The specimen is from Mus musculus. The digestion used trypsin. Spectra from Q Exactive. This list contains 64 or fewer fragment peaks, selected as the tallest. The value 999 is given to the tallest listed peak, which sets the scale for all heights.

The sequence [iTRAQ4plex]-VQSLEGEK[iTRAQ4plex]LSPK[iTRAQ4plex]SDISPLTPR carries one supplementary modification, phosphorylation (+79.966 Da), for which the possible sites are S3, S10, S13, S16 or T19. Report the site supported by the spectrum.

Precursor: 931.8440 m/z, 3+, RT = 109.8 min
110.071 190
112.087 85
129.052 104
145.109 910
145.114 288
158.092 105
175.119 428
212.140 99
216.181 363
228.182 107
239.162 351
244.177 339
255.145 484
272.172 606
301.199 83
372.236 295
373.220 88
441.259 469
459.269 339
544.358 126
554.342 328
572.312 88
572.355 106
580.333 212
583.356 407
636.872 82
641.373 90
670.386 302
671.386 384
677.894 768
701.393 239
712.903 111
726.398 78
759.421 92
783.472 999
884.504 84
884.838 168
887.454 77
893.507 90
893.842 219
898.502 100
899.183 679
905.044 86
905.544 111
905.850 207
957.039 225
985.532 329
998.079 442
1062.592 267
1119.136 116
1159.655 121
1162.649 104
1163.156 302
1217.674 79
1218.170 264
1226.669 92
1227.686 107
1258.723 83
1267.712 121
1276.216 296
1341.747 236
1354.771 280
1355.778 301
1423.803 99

Checked against y11 2+ at 677.894, y9 at 985.532 and y11 at 1354.771: S10 fits, no fit for S13. A fit to y11 2+ at 677.894, y7 at 783.472 and y9 at 985.532 is obtained with S10 and not with S16. Supporting ion data: b3 at 459.269, b8 2+ at 580.333 and b5 at 701.393. Fit: S10, not S3. Site: S10. Peptide: [iTRAQ4plex]-VQSLEGEK[iTRAQ4plex]LS[Phospho]PK[iTRAQ4plex]SDISPLTPR.

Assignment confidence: very high, 99%
Assigned peaks:
112.087 immonium R-NH3
145.109 intact tag
158.092 y1-NH3
175.119 y1
216.181 a1
244.177 b1
255.145 y2-NH3
272.172 y2
372.236 b2
373.220 y3
441.259 b3-H2O
459.269 b3
544.358 a4
554.342 b4-H2O
572.312 internal PK[iTRAQ4plex]SD
572.355 b4
580.333 b8 2+
583.356 y5
636.872 b9 2+
670.386 y6
671.386 b10-H3PO4 2+
677.894 y11 2+
701.393 b5
783.472 y7
887.454 b7
898.502 y8
899.183 prec-H3PO4 3+
905.044 y14-H3PO4 2+
905.544 y14-H3PO4 2+ isotope
957.039 b14-H3PO4 2+
985.532 y9
998.079 y16-H3PO4 2+
1062.592 y17-H3PO4 2+
1119.136 y18-H3PO4 2+
1159.655 b8
1162.649 y19-H3PO4 2+
1341.747 b10-H3PO4
1354.771 y11
1355.778 y11 isotope
1423.803 y12-H3PO4